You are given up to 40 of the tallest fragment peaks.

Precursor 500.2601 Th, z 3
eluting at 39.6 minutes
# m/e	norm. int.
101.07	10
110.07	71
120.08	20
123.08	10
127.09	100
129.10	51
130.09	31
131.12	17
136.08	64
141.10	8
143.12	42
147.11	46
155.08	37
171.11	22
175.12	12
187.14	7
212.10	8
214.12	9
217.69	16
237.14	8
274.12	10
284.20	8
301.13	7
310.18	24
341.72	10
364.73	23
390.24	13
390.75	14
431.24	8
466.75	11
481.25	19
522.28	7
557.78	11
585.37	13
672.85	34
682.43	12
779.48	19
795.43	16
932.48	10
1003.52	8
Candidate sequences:
1) GPGGVQAHGDVTLYK: secure
Elemental formula: C66H103N19O21; Calculated monoisotopic mass: 1497.7576 Da; Backbone bonds with an ion: 8 of 14; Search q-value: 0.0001; Source protein: Sterol regulatory element-binding protein cleavage-activating protein (SCAP, Q12770); Location: 696-710; Neutral mass: 1497.758 Da
What each peak is: 127.09 a2; 110.07 Imm-H; 136.08 Imm-Y; 129.10 y1-H2O; 147.11 y1; 155.08 b2; 672.85 y13²⁺; 130.09 y1-NH3; 310.18 y2; 481.25 y14³⁺; 795.43 y7; 557.78 y10-NH3²⁺; 466.75 y8²⁺; 932.48 y8; 101.07 Imm-Q; 214.12 int. GGV; 212.10 b3; 1003.52 y9

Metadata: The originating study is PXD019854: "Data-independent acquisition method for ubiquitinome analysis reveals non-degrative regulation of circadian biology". Taxonomy: Homo sapiens. The study develops a data-independent acquisition workflow for antibody-enriched diGly (ubiquitin remnant) peptides and applies it to TNF signaling and the circadian ubiquitinome in human cell lines. Sample details: strain: U2OS; material: cells; treatment: MG132 (proteasome inhibitor); dose: 10 µM; time: 4 h; medium: DMEM with 10% fetal bovine serum; extract: diGly (K-ε-GG) antibody enrichment; fraction: pool P1. Proteins were subjected to digestion with trypsin. Instrument: Q Exactive; fragmentation: HCD.